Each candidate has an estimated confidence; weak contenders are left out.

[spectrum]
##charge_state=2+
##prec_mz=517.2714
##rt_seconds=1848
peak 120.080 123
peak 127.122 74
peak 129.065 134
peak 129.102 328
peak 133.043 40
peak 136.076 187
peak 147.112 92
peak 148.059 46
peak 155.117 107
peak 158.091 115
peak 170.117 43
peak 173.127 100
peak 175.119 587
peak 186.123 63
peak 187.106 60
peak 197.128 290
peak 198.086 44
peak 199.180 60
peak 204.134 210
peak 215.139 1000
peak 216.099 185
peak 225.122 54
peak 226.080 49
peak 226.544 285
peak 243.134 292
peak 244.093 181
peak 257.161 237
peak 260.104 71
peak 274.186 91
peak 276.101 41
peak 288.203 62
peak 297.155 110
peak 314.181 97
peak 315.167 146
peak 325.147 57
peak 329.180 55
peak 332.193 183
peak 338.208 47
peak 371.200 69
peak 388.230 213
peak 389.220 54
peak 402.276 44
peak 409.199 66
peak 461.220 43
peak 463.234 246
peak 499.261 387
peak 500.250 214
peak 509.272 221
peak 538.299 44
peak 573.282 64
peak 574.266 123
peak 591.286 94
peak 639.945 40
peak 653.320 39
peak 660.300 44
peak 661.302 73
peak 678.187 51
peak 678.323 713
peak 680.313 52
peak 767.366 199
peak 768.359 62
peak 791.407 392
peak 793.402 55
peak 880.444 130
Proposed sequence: EIISQMQGK, probability 0.99
Modified residues: none
Chemical formula: C43H76N12O15S
Precursor mass error: +0.8 ppm
Explained intensity: 44%
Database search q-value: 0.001
Precursor neutral mass: 1032.528 Da
Peak annotations:
a2	215.14
y6	678.32
y7	791.41
y1-H2O	129.10
b2	243.13
y4	463.23
y2	204.13
y3	332.19
y3-NH3	315.17
y5-NH3	574.27
y3-H2O	314.18
y5	591.29
y1	147.11
y6-NH3	661.30
y2-H2O	186.12
y2-NH3	187.11
int ISQ	329.18
b2-H2O	225.12
b3-H2O	338.21

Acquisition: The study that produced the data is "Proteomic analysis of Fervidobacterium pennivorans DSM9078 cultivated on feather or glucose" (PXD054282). Material from Fervidobacterium pennivorans DSM 9078 was analysed. Experimental condition: strain: DSM 9078; genome: CP003260. For digestion, trypsin was used. MS used: Orbitrap Exploris 480.